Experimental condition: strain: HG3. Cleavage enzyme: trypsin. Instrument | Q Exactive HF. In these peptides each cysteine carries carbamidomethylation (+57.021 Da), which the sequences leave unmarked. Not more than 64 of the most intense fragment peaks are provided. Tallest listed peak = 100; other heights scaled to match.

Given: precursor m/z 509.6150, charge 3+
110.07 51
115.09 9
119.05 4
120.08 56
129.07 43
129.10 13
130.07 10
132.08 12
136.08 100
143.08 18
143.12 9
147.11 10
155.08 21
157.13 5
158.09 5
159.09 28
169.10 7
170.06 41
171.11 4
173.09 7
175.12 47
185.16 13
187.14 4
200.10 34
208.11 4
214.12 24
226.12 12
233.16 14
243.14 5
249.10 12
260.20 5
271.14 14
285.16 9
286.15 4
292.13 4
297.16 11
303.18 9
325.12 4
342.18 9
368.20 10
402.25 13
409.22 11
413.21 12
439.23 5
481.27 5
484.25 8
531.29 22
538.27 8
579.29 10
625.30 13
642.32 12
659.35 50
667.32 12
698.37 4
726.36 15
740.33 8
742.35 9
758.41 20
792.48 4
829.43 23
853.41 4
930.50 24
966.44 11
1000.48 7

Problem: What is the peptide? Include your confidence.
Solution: GAAAAAALTAVQEVQR
Conf.: high, 99%

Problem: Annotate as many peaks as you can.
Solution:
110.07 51 ?
115.09 9 ?
119.05 4 ?
120.08 56 ?
129.07 43 b2
129.10 13 ?
130.07 10 ?
132.08 12 ?
136.08 100 ?
143.08 18 ?
143.12 9 ?
147.11 10 ?
155.08 21 ?
157.13 5 ?
158.09 5 y1-NH3
159.09 28 ?
169.10 7 ?
170.06 41 ?
171.11 4 ?
173.09 7 ?
175.12 47 y1
185.16 13 ?
187.14 4 ?
200.10 34 b3
208.11 4 ?
214.12 24 int AAA
226.12 12 ?
233.16 14 ?
243.14 5 a4
249.10 12 ?
260.20 5 ?
271.14 14 b4
285.16 9 int AAAA
286.15 4 y2-NH3
292.13 4 ?
297.16 11 ?
303.18 9 y2
325.12 4 ?
342.18 9 b5
368.20 10 ?
402.25 13 y3
409.22 11 ?
413.21 12 ?
439.23 5 ?
481.27 5 ?
484.25 8 b7
531.29 22 y4
538.27 8 ?
579.29 10 ?
625.30 13 ?
642.32 12 y5-NH3
659.35 50 y5
667.32 12 ?
698.37 4 ?
726.36 15 ?
740.33 8 ?
742.35 9 ?
758.41 20 y6
792.48 4 ?
829.43 23 ?
853.41 4 ?
930.50 24 y8
966.44 11 ?
1000.48 7 ?

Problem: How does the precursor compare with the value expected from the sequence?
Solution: The mass error is +1.3 ppm, as the calculated m/z is 509.6144.

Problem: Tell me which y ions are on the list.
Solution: y1, y2, y3, y4, y5, y6 and y8.

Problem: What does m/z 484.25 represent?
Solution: The ion b7 gives the peak at m/z 484.25; it corresponds to the first 7 residues (GAAAAAA), charge 1+.

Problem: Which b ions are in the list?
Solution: b2, b3, b4, b5 and b7.